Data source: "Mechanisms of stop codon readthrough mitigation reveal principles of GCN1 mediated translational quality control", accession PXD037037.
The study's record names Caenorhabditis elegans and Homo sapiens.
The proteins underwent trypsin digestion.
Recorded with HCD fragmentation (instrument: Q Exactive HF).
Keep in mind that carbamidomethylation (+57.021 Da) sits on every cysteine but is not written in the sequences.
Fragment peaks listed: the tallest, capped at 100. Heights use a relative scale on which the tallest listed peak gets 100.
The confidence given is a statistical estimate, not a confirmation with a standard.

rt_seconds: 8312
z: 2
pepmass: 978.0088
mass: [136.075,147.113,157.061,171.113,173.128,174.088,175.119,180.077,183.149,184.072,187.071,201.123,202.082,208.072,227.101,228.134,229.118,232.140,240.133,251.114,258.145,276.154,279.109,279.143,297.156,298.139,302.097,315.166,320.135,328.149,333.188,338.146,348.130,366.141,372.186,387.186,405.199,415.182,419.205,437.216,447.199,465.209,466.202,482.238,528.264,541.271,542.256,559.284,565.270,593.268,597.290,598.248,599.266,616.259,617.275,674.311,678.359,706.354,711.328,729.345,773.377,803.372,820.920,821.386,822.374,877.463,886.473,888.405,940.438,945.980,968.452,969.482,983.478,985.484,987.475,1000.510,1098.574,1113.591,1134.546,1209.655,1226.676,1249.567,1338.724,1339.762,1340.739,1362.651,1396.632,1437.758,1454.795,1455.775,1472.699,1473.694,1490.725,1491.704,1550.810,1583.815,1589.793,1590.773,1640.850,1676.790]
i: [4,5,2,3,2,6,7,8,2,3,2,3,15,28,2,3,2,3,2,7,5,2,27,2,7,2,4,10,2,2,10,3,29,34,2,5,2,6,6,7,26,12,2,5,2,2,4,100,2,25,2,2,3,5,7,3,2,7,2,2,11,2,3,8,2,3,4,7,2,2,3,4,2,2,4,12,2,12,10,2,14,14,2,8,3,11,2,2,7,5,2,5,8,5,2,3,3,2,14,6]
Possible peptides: {"NSLGEDILLNLRPDEEK": 0.99}
Formula: C83H139N23O31 | Monoisotopic mass: 1954.0007 Da | Matched intensity: 28% | Cleavages seen: 14 of 16 | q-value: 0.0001 | From protein: Eukaryotic peptide chain release factor subunit 1 (erfa-1, O16520) | Position in protein: 343-359 | Protein's organism: Caenorhabditis elegans | Neutral mass: 1954.003 Da | Order taken from the database: N1-S2, P13-D14
Marked peaks: 147.113: y1, 276.154: y2, 405.199: y3, 617.275: y5, 773.377: y6, 886.473: y7, 1000.510: y8, 1113.591: y9, 1226.676: y10, 1339.762: y11, 1454.795: y12, 1583.815: y13, 1640.850: y14, 820.920: y14++, 877.463: y15++, 202.082: b2, 315.166: b3, 372.186: b4, 616.259: b6, 729.345: b7, 1338.724: b12, 1550.810: b14, 258.145: y2-H2O, 387.186: y3-H2O, 599.266: y5-H2O, 983.478: y8-NH3, 1209.655: y10-NH3, 1437.758: y12-NH3, 184.072: b2-H2O, 297.156: b3-H2O, 298.139: b3-NH3, 598.248: b6-H2O, 711.328: b7-H2O, 174.088: a2, 969.482: precursor-NH3++, 302.097: internal GED, 415.182: internal LGED